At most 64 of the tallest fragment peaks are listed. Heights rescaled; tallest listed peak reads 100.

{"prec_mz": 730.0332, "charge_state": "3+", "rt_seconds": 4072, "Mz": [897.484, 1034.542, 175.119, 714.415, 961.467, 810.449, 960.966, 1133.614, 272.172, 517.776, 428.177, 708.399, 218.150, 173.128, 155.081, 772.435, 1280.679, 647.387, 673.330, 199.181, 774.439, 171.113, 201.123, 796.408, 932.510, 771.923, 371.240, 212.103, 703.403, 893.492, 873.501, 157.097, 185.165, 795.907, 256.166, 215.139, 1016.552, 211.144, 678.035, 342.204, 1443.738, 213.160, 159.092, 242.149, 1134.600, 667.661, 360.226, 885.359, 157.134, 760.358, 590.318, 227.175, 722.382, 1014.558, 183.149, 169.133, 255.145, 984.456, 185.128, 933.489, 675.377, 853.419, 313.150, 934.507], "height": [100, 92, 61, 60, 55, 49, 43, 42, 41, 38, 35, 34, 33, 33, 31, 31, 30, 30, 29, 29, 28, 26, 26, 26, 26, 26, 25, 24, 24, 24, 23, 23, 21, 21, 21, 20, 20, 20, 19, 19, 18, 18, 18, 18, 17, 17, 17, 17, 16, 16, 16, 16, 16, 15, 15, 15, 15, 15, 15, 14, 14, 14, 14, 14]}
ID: GIPGGTDFYFVHSYYIVPR (confident)
Monoisotopic mass: 2187.0789 Da
Mass error: -0.5 ppm
Matched intensity: 49%
Bonds covered: 14 of 18
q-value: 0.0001
Observed mass: 2187.078 Da
Stretches of unproven order: G1-I2, G4-T6, Y15-I16
Identified fragments:
175.12,y(1)
272.17,y(2)
371.24,y(3)
647.39,y(5)
810.45,y(6)
897.48,y(7)
1034.54,y(8)
517.78,y(8)²⁺
1133.61,y(9)
1280.68,y(10)
1443.74,y(11)
722.38,y(11)²⁺
795.91,y(12)²⁺
853.42,y(13)²⁺
960.97,y(16)²⁺
673.33,y(17)³⁺
171.11,b(2)
255.15,y(2)-NH3
212.10,int(PGG)
313.15,int(PGGT)
428.18,int(PGGTD)
796.41,y(12)²⁺ iso1
961.47,y(16)²⁺ iso1
Probably mixed in: GVVM(ox)NKDARDIVVALTEAAAK/3 at m/z 729.73, with b(2) 157.10, y(2) 218.15, b(3) 256.17, y(4) 360.23, y(6) 590.32, y(7) 703.40, y(8) 774.44, y(9) 873.50

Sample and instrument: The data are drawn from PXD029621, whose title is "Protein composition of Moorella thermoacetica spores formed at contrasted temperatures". Taxon: Moorella thermoacetica ATCC 39073. Sample conditions: strain: ATCC 39073; material: spores; treatment: sporulation at 55 °C; medium: meat liver agar; extract: total spore protein extract. The peptides come from proteins digested with trypsin. The fragmentation method was HCD, and the measurements were made on Exactive Plus.